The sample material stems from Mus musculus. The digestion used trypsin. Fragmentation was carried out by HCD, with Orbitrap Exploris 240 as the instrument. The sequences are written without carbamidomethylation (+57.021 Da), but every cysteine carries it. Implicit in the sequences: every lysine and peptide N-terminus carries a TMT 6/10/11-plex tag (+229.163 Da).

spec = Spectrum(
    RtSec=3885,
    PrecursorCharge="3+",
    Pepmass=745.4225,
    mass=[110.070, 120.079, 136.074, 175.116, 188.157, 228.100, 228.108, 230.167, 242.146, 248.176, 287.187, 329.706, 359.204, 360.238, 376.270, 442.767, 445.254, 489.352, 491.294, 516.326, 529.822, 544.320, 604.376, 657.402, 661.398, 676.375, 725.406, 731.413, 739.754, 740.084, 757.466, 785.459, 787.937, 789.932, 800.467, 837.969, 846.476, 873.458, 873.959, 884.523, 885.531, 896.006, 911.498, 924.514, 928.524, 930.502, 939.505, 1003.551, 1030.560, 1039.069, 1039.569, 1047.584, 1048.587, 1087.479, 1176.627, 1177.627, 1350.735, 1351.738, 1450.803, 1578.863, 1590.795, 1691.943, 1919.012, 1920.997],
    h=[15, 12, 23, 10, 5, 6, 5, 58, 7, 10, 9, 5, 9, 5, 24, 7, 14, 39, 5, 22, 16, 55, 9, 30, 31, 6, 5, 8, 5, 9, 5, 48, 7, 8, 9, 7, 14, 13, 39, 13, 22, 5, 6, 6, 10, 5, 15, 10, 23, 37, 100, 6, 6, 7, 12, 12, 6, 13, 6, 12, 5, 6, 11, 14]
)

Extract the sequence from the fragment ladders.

For precursor m/z 745.4225 and charge 3+: neutral mass 2233.246 Da.

y series from the C-terminal end, starting value H2O + H+ (19.018):
y1 376.270: +357.252 = K(+229.16)
y2 489.352: +113.082 = L/I
y3 604.376: +115.024 = D
y4 661.398: +57.022 = G
y? 1350.735: +689.337 = an unassigned stretch
Going from the last y ion to the whole peptide (MH+): 883.52 = an unassigned stretch

Beginning at a proton (1.007), read the b ions from the N-terminus:
b1 287.187: +286.180 = G with the terminal +229.16
b3 445.254: +158.067 = tentatively A + S, or G + T, order unknown
b4 544.320: +99.066 = V
b5 657.402: +113.082 = L/I
b6 785.459: +128.057 = Q
b7 884.523: +99.064 = V
b8 1047.584: +163.061 = Y
b9 1176.627: +129.043 = E

From b 1176.627, y 661.398 and the neutral mass: 397.24 = an unassigned stretch

That gives G<158.067>VLQVYE<397.24>GDLK; these steps do not settle the rest. L is written for L/I.

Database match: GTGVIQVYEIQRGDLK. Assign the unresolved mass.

158.067: TG, 158.069 by calculation
397.24: IQR, 397.244 by calculation
Its calculated mass is 2233.284 Da, and the precursor gives 2233.246.

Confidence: 0.99
Annotation:
376.270 y1+
489.352 y2+
604.376 y3+
661.398 y4+
529.822 y7++
1350.735 y9+
725.406 y10++
287.187 b1+
445.254 b3+
544.320 b4+
657.402 b5+
785.459 b6+
884.523 b7+
1047.584 b8+
1176.627 b9+
873.458 b14++
800.467 y5-NH3+
928.524 y6-NH3+
1030.560 b8-NH3+
360.238 a2+
516.326 a4+
757.466 a6+
739.754 precursor-NH3+++
242.146 int IQ
136.074 Y immonium
230.167 whole tag
740.084 precursor-NH3+++ 13C
1048.587 b8+ 13C
1177.627 b9+ 13C